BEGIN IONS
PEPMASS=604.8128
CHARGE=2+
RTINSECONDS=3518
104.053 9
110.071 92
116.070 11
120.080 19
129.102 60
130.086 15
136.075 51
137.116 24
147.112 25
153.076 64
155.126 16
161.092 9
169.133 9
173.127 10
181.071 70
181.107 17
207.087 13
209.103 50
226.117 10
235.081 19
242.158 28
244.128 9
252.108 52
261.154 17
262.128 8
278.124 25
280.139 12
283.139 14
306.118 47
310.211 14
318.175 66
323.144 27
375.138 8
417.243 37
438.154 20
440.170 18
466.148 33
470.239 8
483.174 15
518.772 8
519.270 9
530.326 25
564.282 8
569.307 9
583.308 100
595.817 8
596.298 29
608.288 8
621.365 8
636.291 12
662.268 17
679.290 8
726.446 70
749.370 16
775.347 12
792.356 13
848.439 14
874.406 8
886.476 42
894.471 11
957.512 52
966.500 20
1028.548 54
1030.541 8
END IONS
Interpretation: [Carbamyl]-HAAC[Carbamidomethyl]PVLVGNK - 0.99
Modified residues: carbamylation on the N-terminus and carbamidomethylation on C4 | Theoretical neutral mass: 1207.6132 Da | From protein: Prolyl 4-hydroxylase subunit alpha-1 (P4HA1, P13674) | Position in protein: 500-510 | Precursor neutral mass: 1207.611 Da
Marked peaks:
110.071: H immonium
181.071: b1
726.446: y7
318.175: y3
153.076: a1
129.102: y1-H2O
1028.548: y10
957.512: y9
252.108: b2
886.476: y8
417.243: y4
596.298: p-NH3(2+)
323.144: b3
530.326: y5
147.112: y1
261.154: y2
483.174: b4
130.086: y1-NH3
310.211: internal-PVL
244.128: y2-NH3
470.239: internal-C[Carbamidomethyl]PVL
679.290: b6

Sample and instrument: Species of origin: Homo sapiens. Enzyme used for proteolysis: trypsin. Fragmentation by HCD.